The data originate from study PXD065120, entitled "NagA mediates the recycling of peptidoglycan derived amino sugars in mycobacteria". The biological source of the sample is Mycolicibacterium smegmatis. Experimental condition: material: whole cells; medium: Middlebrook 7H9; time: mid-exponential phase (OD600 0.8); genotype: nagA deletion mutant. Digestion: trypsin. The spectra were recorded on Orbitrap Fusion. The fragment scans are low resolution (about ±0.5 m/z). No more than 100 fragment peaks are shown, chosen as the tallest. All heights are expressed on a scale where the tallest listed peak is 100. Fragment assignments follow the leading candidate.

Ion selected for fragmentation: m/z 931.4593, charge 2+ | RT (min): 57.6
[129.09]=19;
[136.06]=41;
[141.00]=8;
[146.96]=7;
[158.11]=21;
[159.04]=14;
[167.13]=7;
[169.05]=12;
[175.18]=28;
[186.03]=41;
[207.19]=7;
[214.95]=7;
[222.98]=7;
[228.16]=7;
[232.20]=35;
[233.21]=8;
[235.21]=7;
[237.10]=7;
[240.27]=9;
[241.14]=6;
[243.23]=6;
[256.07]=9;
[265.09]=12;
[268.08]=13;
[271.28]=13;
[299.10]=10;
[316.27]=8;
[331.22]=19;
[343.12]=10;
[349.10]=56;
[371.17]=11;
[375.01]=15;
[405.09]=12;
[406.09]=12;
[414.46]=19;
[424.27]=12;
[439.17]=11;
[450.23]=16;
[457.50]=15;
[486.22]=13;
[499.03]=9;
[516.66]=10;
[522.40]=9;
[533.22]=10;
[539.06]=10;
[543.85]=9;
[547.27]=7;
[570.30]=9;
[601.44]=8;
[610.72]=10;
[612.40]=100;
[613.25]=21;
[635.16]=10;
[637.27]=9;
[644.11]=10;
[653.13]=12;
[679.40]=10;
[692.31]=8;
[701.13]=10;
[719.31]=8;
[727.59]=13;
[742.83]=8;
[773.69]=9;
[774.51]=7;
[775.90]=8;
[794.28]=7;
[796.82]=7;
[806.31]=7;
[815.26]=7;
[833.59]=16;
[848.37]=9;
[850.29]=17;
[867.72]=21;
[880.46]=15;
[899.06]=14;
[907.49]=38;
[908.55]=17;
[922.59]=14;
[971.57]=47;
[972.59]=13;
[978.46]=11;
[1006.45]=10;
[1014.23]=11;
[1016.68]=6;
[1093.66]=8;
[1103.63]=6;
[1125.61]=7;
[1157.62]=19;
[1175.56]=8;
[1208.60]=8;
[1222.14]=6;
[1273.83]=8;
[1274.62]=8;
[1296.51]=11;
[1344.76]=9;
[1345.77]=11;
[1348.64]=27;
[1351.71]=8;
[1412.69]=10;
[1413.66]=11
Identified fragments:
  175.18 y1 +R
  232.20 y2 +G
  331.22 y3 +V
  612.40 y6 +PAI
  971.57 y9 +PM(ox)D
  1157.62 y11 +SV
  1412.69 y14 +PSA
  186.03 b2 +NA
  349.10 b3 +Y
  450.23 b4 +T
  547.27 b5 +P
  169.05 b2-NH3
  158.11 a2 or y1-NH3
  922.59 precursor-H2O 2+
  136.06 Imm-Y
  613.25 y6 isotope
  972.59 y9 isotope
ID: NAYTPSASVPM(ox)DPAIVGR, 99%
Chemical formula: C80H128N22O27S
Intensity explained: 36%
Bond coverage: 10 of 17
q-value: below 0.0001
Neutral mass: 1860.904 Da